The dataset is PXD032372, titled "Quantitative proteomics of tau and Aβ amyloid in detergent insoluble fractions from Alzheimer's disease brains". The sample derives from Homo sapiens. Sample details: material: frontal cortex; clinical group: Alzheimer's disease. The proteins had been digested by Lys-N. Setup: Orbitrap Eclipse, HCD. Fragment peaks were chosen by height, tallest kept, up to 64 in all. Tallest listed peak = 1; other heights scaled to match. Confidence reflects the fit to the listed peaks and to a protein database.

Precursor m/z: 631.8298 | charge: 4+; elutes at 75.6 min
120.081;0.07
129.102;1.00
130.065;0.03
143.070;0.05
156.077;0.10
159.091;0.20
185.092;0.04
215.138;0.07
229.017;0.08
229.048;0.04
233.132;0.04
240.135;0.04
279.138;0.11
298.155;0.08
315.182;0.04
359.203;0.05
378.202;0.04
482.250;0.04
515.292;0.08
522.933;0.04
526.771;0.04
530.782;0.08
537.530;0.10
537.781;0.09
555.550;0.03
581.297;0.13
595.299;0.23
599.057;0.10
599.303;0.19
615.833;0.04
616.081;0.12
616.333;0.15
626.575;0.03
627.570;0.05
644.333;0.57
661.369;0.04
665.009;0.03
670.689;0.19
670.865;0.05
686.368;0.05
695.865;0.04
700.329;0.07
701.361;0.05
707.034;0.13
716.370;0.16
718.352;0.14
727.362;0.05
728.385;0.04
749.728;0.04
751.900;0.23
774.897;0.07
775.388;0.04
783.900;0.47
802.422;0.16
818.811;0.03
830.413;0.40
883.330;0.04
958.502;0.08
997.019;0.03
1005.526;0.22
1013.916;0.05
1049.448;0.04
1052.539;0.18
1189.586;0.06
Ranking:
  RALSSEWKPEIRLPSGSDHVM(+15.99)L | 90%
Matched intensity: 45%; Cleavages seen: 8 of 21; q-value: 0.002; Protein match: Neural cell adhesion molecule 1 (NCAM1, P13591); Organism: Homo sapiens; Neutral mass: 2523.290 Da; Specificity: one end was not made by the enzyme
Peaks accounted for:
120.081;0.07 <unassigned>
129.102;1.00 <unassigned>
130.065;0.03 <unassigned>
143.070;0.05 <unassigned>
156.077;0.10 <unassigned>
159.091;0.20 <imm. W>
185.092;0.04 <unassigned>
215.138;0.07 <y(2)-CH4SO>
229.017;0.08 <unassigned>
229.048;0.04 <unassigned>
233.132;0.04 <unassigned>
240.135;0.04 <unassigned>
279.138;0.11 <y(2)>
298.155;0.08 <unassigned>
315.182;0.04 <unassigned>
359.203;0.05 <unassigned>
378.202;0.04 <y(3)>
482.250;0.04 <unassigned>
515.292;0.08 <b(5)>
522.933;0.04 <y(14)^3>
526.771;0.04 <unassigned>
530.782;0.08 <unassigned>
537.530;0.10 <unassigned>
537.781;0.09 <unassigned>
555.550;0.03 <unassigned>
581.297;0.13 <unassigned>
595.299;0.23 <unassigned>
599.057;0.10 <unassigned>
599.303;0.19 <unassigned>
615.833;0.04 <prec-CH4SO^4>
616.081;0.12 <unassigned>
616.333;0.15 <unassigned>
626.575;0.03 <unassigned>
627.570;0.05 <prec-NH3^4>
644.333;0.57 <b(6)>
661.369;0.04 <unassigned>
665.009;0.03 <unassigned>
670.689;0.19 <b(18)^3>
670.865;0.05 <y(12)^2>
686.368;0.05 <unassigned>
695.865;0.04 <unassigned>
700.329;0.07 <unassigned>
701.361;0.05 <unassigned>
707.034;0.13 <unassigned>
716.370;0.16 <b(19)^3>
718.352;0.14 <unassigned>
727.362;0.05 <unassigned>
728.385;0.04 <unassigned>
749.728;0.04 <unassigned>
751.900;0.23 <y(14)-CH4SO^2>
774.897;0.07 <y(14)-H2O^2>
775.388;0.04 <y(14)-NH3^2>
783.900;0.47 <y(14)^2>
802.422;0.16 <a(7)>
818.811;0.03 <unassigned>
830.413;0.40 <b(7)>
883.330;0.04 <unassigned>
958.502;0.08 <b(8)>
997.019;0.03 <b(18)-NH3^2>
1005.526;0.22 <b(18)^2>
1013.916;0.05 <unassigned>
1049.448;0.04 <unassigned>
1052.539;0.18 <unassigned>
1189.586;0.06 <unassigned>